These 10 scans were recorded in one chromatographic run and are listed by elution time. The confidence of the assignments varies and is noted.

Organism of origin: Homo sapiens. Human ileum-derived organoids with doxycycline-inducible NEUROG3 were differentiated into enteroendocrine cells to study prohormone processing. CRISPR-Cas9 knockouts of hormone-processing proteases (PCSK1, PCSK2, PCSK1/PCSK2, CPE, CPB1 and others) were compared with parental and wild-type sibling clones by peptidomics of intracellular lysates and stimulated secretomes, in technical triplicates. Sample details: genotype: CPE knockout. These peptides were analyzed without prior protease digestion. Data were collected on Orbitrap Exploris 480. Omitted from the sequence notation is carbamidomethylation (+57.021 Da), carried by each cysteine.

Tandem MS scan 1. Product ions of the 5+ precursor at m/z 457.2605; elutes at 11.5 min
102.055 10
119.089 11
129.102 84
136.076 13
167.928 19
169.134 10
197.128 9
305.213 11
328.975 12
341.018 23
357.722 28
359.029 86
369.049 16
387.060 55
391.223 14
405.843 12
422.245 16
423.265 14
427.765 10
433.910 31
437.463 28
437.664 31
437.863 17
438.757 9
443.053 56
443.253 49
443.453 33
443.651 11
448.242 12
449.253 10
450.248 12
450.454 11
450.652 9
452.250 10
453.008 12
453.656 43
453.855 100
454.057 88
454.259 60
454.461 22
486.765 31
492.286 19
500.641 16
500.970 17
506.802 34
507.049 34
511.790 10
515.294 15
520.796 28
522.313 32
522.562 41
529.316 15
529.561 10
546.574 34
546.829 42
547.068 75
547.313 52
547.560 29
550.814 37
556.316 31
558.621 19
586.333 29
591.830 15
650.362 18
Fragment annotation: 453.86 parent-NH3^5; 454.06 parent-NH3^5 M+1; 454.26 parent-NH3^5 M+2; 547.31 b11-H2O++; 453.66 parent-H2O^5; 550.81 y9++; 556.32 b11++; 433.91 y12+++; 486.77 y8++; 586.33 y10++; 357.72 y6++; 520.80 b10++; 454.46 parent-NH3^5 M+3; 492.29 b9++; 558.62 y16+++; 650.36 y12++; 422.25 y7++; 591.83 b12++; 391.22 y10+++; 305.21 b5++; 102.06 Imm-E; 427.77 b8++; 511.79 b10-H2O++
Call: PKRKVSSAEGAAKEEPKRRSA, probability 90%
Chemical formula: C95H168N34O31; Precursor error: +2.0 ppm; Protein match: Non-histone chromosomal protein HMG-14 (HMGN1, P05114)

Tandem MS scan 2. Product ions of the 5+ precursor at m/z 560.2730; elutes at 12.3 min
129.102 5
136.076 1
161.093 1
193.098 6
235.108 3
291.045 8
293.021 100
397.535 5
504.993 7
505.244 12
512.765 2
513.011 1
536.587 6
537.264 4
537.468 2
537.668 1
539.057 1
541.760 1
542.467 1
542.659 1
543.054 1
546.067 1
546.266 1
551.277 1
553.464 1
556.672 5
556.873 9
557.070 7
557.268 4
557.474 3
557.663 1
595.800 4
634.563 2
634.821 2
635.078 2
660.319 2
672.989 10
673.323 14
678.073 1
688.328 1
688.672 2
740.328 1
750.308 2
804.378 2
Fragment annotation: 556.87 parent-NH3^5; 557.07 parent-NH3^5 M+1; 536.59 b13+++; 556.67 parent-H2O^5; 397.54 y11+++; 557.27 parent-NH3^5 M+2; 595.80 y11++; 537.26 y23^5; 557.47 parent-NH3^5 M+3; 235.11 a2+; 804.38 b13++; 537.47 y23^5 M+1; 750.31 b6+; 688.33 b17+++; 537.67 y23^5 M+2; 740.33 b12++; 161.09 y2+
Call: DFDRSECKEKPSKPTEKTEESKAA, probability 60%

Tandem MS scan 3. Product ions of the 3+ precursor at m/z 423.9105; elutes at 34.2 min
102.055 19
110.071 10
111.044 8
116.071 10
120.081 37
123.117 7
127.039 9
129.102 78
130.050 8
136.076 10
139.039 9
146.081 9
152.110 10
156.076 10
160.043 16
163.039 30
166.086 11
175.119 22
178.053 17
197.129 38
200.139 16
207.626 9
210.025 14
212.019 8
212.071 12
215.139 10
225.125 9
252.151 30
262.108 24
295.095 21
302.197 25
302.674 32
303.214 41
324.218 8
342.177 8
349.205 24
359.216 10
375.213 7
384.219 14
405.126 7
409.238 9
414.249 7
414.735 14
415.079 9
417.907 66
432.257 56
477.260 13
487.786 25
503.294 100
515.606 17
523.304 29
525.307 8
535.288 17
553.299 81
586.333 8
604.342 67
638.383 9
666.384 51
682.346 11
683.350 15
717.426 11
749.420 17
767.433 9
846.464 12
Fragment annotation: 503.29 y4+; 553.30 b6+; 604.34 y5+; 417.91 parent-H2O+++; 666.38 b7+; 302.67 y5++; 252.15 y4++; 102.06 Imm-E; 749.42 b8-H2O+; 535.29 b6-H2O+; 717.43 y6+; 359.22 y6++; 215.14 a2+; 225.13 b2-H2O+; 767.43 b8+; 525.31 a6+; 586.33 y5-H2O+
Call: LEPGGVLTISER-(amid), probability 90%
Chemical formula: C55H96N16O18; Precursor error: +0.6 ppm; Protein match: Midasin (MDN1, Q9NU22)

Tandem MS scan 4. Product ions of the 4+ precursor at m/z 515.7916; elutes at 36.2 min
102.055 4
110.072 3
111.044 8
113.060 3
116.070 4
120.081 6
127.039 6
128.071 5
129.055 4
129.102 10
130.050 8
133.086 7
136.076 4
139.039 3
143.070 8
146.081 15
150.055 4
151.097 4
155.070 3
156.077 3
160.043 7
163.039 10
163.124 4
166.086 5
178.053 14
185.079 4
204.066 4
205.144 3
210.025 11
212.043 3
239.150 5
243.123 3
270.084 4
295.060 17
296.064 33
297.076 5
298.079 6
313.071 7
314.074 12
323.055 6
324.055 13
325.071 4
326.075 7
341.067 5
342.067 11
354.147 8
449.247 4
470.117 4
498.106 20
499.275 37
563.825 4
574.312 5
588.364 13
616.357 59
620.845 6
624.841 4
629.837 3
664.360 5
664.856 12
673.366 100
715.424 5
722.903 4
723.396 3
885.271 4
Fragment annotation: 673.37 y13++; 616.36 b5+; 499.28 b4-H2O+; 588.36 a5+; 664.86 y13-NH3++; 120.08 Imm-F; 664.36 y13-H2O++; 574.31 y11++; 715.42 b6+; 624.84 y12++; 722.90 y14++; 449.25 y13+++
Call: RFVNVVPTFGKKKGPNANS, probability 60%

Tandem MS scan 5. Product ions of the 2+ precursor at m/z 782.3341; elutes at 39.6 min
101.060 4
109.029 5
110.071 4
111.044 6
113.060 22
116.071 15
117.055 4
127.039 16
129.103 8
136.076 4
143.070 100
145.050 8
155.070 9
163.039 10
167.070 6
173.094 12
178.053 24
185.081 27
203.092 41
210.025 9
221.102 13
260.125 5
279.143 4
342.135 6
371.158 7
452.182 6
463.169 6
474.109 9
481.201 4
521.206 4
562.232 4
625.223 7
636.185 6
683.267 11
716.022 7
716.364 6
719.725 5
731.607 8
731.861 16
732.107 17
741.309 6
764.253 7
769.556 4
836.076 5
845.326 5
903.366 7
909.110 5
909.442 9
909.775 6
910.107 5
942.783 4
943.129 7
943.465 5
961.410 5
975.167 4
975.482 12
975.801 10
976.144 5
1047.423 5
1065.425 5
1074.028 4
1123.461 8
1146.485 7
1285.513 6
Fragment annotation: 116.07 y1+; 173.09 y2+; 1146.49 b10+; 1047.42 b9+; 260.13 y3+; 136.08 Imm-Y; 110.07 Imm-H
Call: DSGEYVCHVVGTSGP, probability 90%
Chemical formula: C65H98N18O25S; Precursor error: -8.6 ppm; Protein match: Basement membrane-specific heparan sulfate proteoglycan core protein (HSPG2, P98160)

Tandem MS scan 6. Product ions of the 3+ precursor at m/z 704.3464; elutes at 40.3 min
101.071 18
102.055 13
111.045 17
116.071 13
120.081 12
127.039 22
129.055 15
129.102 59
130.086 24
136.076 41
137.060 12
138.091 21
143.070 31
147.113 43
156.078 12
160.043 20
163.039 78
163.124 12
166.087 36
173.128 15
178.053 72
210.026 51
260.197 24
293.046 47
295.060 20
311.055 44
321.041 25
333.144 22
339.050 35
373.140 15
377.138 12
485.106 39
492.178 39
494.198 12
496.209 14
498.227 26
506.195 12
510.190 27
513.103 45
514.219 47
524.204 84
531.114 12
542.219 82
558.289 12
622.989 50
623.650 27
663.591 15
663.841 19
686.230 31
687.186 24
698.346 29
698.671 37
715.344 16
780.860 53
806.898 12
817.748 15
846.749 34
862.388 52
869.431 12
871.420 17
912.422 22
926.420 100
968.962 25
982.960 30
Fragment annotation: 926.42 b16++; 129.10 y1-H2O+; 780.86 b14++; 862.39 b15++; 622.99 y16+++; 147.11 y1+; 136.08 Imm-Y; 698.67 parent-NH3+++; 982.96 b17++; 698.35 parent-H2O+++; 260.20 y2+; 130.09 y1-NH3+; 101.07 Imm-Q; 715.34 b13++; 102.06 a1+
Call: EDIANRSRAEAESMYQIK, probability 90%
Chemical formula: C87H143N27O32S; Precursor error: +2.9 ppm; Protein match: Keratin, type II cytoskeletal 8 (KRT8, P05787)

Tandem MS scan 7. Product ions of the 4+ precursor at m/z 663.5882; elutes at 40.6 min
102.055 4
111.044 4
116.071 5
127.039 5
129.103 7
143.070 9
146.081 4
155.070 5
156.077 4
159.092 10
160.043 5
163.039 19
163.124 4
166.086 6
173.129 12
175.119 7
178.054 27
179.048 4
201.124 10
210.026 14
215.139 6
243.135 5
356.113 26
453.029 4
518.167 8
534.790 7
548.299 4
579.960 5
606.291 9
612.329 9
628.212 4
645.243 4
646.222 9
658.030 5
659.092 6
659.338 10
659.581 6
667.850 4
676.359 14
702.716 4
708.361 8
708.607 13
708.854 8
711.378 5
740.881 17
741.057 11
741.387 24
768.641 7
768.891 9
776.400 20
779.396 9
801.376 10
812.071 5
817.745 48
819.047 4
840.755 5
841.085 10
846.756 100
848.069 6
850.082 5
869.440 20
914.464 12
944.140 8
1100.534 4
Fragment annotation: 846.76 y20+++; 817.75 y19+++; 741.39 y17+++ M+1; 776.40 y12++; 869.44 y13++; 740.88 y11++; 676.36 y10++; 914.46 b8+; 173.13 a2+; 741.06 y17+++; 201.12 b2+; 159.09 Imm-W; 659.34 parent-NH3++++; 801.38 b7+; 779.40 y18+++; 612.33 y9++; 175.12 y1+; 659.09 parent-H2O++++; 579.96 y13+++; 102.06 Imm-E; 548.30 y8++; 667.85 y10-NH3++; 1100.53 b9+; 702.72 y16+++
Call: LSDDDRVIWAEQQYEKERSKR, probability 99%
Chemical formula: C113H179N35O39; Precursor error: +5.2 ppm; Protein match: Neuroendocrine convertase 1 (PCSK1, P29120)

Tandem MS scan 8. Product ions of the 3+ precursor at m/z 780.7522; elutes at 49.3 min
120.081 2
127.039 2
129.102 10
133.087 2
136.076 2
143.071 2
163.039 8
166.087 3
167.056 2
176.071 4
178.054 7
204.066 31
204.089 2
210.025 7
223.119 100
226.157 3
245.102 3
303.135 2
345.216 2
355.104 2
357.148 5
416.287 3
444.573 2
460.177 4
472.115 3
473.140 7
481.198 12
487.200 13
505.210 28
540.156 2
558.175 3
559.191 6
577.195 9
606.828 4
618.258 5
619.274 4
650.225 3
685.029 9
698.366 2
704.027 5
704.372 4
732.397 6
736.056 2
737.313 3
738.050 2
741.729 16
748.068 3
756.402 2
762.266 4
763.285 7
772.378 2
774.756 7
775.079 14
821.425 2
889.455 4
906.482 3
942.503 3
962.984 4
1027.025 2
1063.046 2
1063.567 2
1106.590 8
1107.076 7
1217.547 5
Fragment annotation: 775.08 parent-NH3+++; 1106.59 y19++; 774.76 parent-H2O+++; 962.98 b16++; 889.46 b15++; 606.83 b10++; 906.48 y15++; 416.29 y4+; 1027.03 b17++; 738.05 y19+++; 120.08 Imm-F; 756.40 b13++
Call: KSEIAHRFKDLGEEHFKGLV, probability 90%
Chemical formula: C106H166N30O30; Precursor error: -1.6 ppm; Protein match: Albumin (ALB, P02769)

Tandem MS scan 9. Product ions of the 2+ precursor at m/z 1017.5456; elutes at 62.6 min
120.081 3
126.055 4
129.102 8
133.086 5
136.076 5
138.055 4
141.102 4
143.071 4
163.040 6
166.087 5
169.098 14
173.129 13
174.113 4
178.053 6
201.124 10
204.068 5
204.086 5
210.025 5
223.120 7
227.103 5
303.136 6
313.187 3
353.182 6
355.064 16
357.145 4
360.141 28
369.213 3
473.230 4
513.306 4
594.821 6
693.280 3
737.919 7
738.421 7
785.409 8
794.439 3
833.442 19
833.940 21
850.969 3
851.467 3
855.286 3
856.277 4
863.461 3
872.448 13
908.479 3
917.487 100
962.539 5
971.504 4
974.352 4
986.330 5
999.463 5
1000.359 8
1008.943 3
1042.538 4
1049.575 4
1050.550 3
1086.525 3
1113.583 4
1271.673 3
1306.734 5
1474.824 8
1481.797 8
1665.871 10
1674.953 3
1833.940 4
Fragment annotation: 917.49 y19++; 360.14 y3+; 833.94 y17++ M+1; 833.44 y17++; 169.10 int. PA; 872.45 y8+; 173.13 a2+; 1665.87 y17+; 201.12 b2+; 1481.80 y15+; 785.41 y7+; 353.18 int. PAPS; 227.10 int. PE; 1042.54 y10+; 141.10 int. PA-CO; 473.23 y4+; 1113.58 y11+; 971.50 y9+; 1833.94 y19+; 1674.95 b18+; 908.48 y19-H2O++; 369.21 b4+; 1271.67 y13+; 313.19 int. PSK
Call: TVPAPSPLSAAAVSPSKLPED, probability 99%
Chemical formula: C90H148N22O31; Precursor error: +4.2 ppm; Protein match: Reticulon-4 (RTN4, Q9NQC3)

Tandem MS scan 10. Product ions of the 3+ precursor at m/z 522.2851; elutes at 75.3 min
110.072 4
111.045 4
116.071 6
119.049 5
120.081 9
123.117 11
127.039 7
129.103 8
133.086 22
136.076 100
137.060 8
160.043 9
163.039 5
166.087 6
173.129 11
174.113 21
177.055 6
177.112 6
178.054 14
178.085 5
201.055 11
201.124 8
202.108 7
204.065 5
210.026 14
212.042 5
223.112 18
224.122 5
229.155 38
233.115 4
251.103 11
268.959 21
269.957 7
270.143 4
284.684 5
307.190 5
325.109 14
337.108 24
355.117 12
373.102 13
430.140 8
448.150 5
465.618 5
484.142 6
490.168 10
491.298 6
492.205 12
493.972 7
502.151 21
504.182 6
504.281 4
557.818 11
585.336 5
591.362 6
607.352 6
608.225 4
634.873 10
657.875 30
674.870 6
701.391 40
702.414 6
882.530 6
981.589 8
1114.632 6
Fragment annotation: 136.08 Imm-Y; 701.39 y12++; 657.88 y11++; 557.82 y9++; 251.10 b2+; 120.08 Imm-F; 607.35 y10++; 1114.63 y9+; 504.28 int. FDKL; 110.07 Imm-H; 233.12 y2+
Call: YSTVFDKLKHLVD, probability 90%
Chemical formula: C73H113N17O21; Precursor error: +2.4 ppm; Protein match: Albumin (ALB, P02769)